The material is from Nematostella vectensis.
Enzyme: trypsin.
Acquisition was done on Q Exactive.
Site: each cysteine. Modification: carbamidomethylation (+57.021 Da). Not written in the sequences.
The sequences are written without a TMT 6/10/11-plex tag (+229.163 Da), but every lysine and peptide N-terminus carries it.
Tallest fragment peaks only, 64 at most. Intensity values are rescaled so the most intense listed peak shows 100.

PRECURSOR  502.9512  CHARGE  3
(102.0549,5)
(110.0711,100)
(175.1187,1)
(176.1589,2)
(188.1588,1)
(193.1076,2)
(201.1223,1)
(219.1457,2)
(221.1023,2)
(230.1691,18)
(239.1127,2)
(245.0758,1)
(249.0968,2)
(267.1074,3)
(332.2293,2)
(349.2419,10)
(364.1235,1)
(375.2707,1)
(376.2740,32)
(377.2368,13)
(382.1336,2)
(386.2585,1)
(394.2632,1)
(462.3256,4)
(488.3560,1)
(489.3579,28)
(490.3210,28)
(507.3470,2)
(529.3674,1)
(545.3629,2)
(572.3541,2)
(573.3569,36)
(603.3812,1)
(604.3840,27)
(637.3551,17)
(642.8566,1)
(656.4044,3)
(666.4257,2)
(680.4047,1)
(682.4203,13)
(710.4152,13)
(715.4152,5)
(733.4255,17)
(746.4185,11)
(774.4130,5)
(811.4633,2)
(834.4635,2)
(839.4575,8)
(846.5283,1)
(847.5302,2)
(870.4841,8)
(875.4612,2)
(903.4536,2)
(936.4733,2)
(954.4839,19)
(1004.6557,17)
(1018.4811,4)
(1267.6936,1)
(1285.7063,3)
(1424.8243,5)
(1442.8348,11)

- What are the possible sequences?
  - FLM[Oxidation]HEDIK | 99%

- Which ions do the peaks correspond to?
  376.2740 -> y(1) | 489.3579 -> y(2) | 604.3840 -> y(3) | 733.4255 -> y(4) | 870.4841 -> y(5) | 377.2368 -> b(1) | 490.3210 -> b(2) | 637.3551 -> b(3) | 774.4130 -> b(4) | 903.4536 -> b(5) | 1018.4811 -> b(6) | 715.4152 -> y(4)-H2O | 573.3569 -> b(3)-CH4SO | 710.4152 -> b(4)-CH4SO | 839.4575 -> b(5)-CH4SO | 954.4839 -> b(6)-CH4SO | 349.2419 -> a(1) | 462.3256 -> a(2) | 746.4185 -> a(4) | 875.4612 -> a(5) | 239.1127 -> internal HE-CO | 245.0758 -> internal ED | 249.0968 -> internal HE-H2O | 267.1074 -> internal HE | 364.1235 -> internal HED-H2O | 382.1336 -> internal HED | 102.0549 -> Imm-E | 110.0711 -> Imm-H | 230.1691 -> intact tag

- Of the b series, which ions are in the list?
  b1, b2, b3, b4, b5 and b6.

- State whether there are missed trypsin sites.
  Zero.

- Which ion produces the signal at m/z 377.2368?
  The peak at m/z 377.2368 is assigned to b(1), which represents the first residue (F), charge 1+.

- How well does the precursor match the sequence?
  A theoretical m/z of 502.9512 puts the error at 0.0 ppm.